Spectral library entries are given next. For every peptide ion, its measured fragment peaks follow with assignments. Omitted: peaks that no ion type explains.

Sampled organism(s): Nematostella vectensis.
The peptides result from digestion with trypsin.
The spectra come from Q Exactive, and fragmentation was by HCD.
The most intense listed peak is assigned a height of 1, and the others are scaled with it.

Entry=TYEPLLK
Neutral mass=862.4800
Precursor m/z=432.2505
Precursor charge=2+
#Peak m/z	int	Annotation
70.066	0.48	imm(P)
74.061	0.29	a1
84.045	0.14	imm(E-H2O)
84.081	0.09	imm(K-NH3)
86.097	0.32	imm(L/I)
102.055	0.06	imm(E)
129.102	0.17	y1-H2O
130.087	0.10	y1-NH3
136.076	0.13	imm(Y)
147.113	0.18	y1
183.149	0.11	int(PL-CO)
199.109	0.01	int(EP-CO)
209.093	0.02	int(EP-H2O)
211.144	0.10	int(PL)
227.102	0.01	int(EP)
237.123	1.00	a2
242.186	0.02	y2-H2O
247.107	0.02	b2-H2O
260.197	0.14	y2
265.118	0.16	b2
293.113	0.02	int(YE)
324.230	0.04	int(PLL)
373.279	0.02	y3
470.334	0.20	y4
581.365	0.16	y5-H2O
599.377	0.11	y5
$$$$
Reliability: probable, 90%

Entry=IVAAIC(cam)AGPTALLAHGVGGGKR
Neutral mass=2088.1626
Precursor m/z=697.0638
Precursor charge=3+
#Peak m/z	int	Annotation
157.134	0.21	int(AI-CO)
171.113	0.05	int(VA)
175.119	0.16	y1
185.128	0.09	int(AI)
185.165	0.71	a2
186.123	0.04	int(GK)
213.160	0.65	b2
232.074	0.05	int(C(cam)A)
242.150	0.18	int(VAA)
256.166	0.21	int(AAI)
270.145	0.04	int(PTA)
274.121	0.04	int(IC(cam))
284.197	0.63	b3
289.095	0.04	int(C(cam)AG)
327.239	0.14	a4
345.157	0.07	int(AIC(cam))
355.234	0.45	b4
369.248	0.08	int(ALLA)
416.196	0.04	int(AAIC(cam))
468.315	0.03	b5
474.279	0.14	y5
568.340	0.03	y12^2
573.344	0.03	y6
630.367	0.33	y7
667.389	0.37	y14^2
686.890	0.03	y15-H2O^2
731.417	0.58	y16^2
767.427	0.37	y8
802.424	0.03	y17-H2O^2
802.923	0.17	y17-NH3^2
811.434	1.00	y17^2
838.464	0.38	y9
867.974	0.45	y18^2
903.490	0.21	y19^2
930.505	0.04	y20-NH3^2
939.011	0.42	y20^2
951.543	0.29	y10
988.530	0.03	y21^2
1064.636	0.19	y11
1135.665	0.04	y12
1236.708	0.03	y13
1333.763	0.10	y14
1390.780	0.13	y15
1461.825	0.05	y16
$$$$
Reliability: confident, 99%